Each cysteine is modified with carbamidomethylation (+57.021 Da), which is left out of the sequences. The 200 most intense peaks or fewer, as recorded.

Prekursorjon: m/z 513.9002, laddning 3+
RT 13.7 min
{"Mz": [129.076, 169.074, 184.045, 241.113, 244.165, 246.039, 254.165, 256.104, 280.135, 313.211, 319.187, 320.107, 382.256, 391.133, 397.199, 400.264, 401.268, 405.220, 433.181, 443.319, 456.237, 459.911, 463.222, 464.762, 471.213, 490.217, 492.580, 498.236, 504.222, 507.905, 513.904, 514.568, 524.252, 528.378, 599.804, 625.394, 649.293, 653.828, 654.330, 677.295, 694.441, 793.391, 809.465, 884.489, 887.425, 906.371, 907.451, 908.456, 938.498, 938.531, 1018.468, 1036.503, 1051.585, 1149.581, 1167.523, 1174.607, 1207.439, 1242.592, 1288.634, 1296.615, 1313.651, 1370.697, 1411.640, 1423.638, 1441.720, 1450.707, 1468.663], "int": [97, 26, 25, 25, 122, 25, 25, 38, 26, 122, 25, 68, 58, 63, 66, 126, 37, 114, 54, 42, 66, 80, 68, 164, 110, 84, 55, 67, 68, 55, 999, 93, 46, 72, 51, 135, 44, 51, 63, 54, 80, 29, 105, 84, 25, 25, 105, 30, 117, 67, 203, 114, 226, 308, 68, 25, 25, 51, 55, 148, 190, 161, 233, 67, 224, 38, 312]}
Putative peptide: AGDM(ox)LEDS(ph)PKRPK
Probability correct: 99%
Mods: oxidation on M4 and phosphorylation on S8
Theoretical neutral mass: 1538.6800 Da
Explained intensity: 60%
Cleavages seen: 9 of 12
Protein match: Hepatoma-derived growth factor (Hdgf, Q8VHK7)
Neutral mass: 1538.679 Da
Peak annotations:
y_2 244.165
int RP 254.165
y_5 2+ 313.211
b_4 391.133
y_3 400.264
y_3 isotope 401.268
int GDM(ox)L 433.181
b_5 504.222
prec-H2O 3+ 507.905
prec 3+ 513.904
y_6-H3PO4 694.441
y_7-H3PO4 809.465
y_7 907.451
y_7 isotope 908.456
y_8-H3PO4 938.498
y_8-H2O 1018.468
y_8 1036.503
y_9-H3PO4 1051.585
y_9 1149.581
y_10 1296.615
y_11-H3PO4 1313.651
y_12-H3PO4 1370.697
y_11 1411.640
y_12 1468.663

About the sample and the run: Species sampled: Rattus rattus. Conditions of this sample: material: liver. The digestion used trypsin. Analysis was carried out on TripleTOF 5600.